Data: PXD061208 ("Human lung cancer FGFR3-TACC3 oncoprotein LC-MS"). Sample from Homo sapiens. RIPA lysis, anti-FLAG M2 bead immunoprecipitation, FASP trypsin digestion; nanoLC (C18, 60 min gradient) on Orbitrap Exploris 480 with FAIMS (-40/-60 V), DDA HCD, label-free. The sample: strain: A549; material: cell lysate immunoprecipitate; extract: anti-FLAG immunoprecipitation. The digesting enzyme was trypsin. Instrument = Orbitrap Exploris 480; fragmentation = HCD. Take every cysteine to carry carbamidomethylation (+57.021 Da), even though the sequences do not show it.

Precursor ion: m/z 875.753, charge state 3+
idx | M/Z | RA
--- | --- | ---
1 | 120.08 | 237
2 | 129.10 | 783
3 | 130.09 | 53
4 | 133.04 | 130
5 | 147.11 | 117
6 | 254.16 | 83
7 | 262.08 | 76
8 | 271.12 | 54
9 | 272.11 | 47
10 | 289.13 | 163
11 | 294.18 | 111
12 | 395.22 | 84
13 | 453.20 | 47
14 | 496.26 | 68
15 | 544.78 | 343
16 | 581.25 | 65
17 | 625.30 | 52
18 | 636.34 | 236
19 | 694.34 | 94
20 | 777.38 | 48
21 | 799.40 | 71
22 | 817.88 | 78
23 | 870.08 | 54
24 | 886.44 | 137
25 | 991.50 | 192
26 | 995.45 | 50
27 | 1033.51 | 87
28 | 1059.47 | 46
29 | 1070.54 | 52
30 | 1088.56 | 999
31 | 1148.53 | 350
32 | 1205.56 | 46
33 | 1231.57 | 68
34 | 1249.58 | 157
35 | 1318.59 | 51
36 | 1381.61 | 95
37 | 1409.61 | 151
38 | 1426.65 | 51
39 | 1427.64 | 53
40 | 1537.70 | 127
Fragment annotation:
120.08,immonium F
129.10,y1-H2O
130.09,y1-NH3
133.04,immonium C(cam)
147.11,y1
254.16,b2
262.08,int. TC
289.13,int. CK
294.18,y2
395.22,y3
453.20,int. PPEE
496.26,y8^2
544.78,y9^2
581.25,int. PPEEQ
625.30,b11^2
636.34,b6
694.34,int. PPEEQL
799.40,b7
817.88,b14^2
870.08,p-NH3^3
886.44,b8
991.50,y8
995.45,b17^2
1033.51,b9
1059.47,b18^2
1070.54,y9-H2O
1088.56,y9
1148.53,b10
1231.57,b11-H2O
1249.58,b11
1381.61,a12
1409.61,b12
1537.70,b13
Call: RPPGLDYSFDTCKPPEEQLTFK (0.99)
Modified residues: only the fixed ones
Source protein: Fibroblast growth factor receptor 3 (FGFR3, P22607)
Location: 571-592
Neutral mass: 2624.237 Da
Order not fixed by the main ion series: R1-P2, P3-D6, P15-E17